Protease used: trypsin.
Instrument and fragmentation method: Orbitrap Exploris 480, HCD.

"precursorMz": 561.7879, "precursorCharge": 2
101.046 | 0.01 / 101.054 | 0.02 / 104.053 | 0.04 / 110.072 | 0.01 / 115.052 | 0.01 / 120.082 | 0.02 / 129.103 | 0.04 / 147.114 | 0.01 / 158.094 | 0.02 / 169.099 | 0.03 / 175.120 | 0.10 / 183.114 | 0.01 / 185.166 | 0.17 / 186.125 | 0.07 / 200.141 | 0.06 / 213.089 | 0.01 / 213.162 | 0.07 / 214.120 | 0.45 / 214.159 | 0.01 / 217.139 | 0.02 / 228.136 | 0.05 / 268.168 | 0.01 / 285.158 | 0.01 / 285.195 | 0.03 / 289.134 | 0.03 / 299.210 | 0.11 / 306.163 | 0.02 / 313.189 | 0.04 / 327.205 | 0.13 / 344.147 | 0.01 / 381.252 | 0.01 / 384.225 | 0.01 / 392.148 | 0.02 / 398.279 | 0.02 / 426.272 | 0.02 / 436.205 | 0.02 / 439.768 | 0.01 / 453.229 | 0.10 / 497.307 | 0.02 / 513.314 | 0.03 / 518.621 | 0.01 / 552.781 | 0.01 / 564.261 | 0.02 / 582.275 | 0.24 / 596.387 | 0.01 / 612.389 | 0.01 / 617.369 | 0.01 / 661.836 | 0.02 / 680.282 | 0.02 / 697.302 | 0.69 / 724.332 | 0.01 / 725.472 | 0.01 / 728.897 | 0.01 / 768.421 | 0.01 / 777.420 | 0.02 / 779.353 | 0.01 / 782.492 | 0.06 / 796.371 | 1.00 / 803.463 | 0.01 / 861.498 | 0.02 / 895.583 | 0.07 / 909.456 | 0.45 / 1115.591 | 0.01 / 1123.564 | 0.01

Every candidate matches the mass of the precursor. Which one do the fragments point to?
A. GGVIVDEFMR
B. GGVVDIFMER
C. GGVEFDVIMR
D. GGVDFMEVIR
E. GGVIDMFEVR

A, i.e. GGVIVDEFMR. b and y ions with a match: 11 for A, 6 for B, 5 for C, 4 for D and 6 for E.

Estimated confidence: 0.99
Fragment assignments: 104.053 (Imm-M) | 115.052 (b(2)) | 120.082 (Imm-F) | 158.094 (y(1)-NH3) | 175.120 (y(1)) | 185.166 (internal-VI-CO) | 186.125 (a(3)) | 213.162 (internal-VI) | 214.120 (b(3)) | 289.134 (y(2)-NH3) | 299.210 (a(4)) | 306.163 (y(2)) | 327.205 (b(4)) | 344.147 (internal-VDE) | 392.148 (internal-DEF) | 398.279 (a(5)) | 426.272 (b(5)) | 436.205 (y(3)-NH3) | 453.229 (y(3)) | 552.781 (precursor-H2O(2+)) | 564.261 (y(4)-H2O) | 582.275 (y(4)) | 680.282 (y(5)-NH3) | 697.302 (y(5)) | 796.371 (y(6)) | 909.456 (y(7))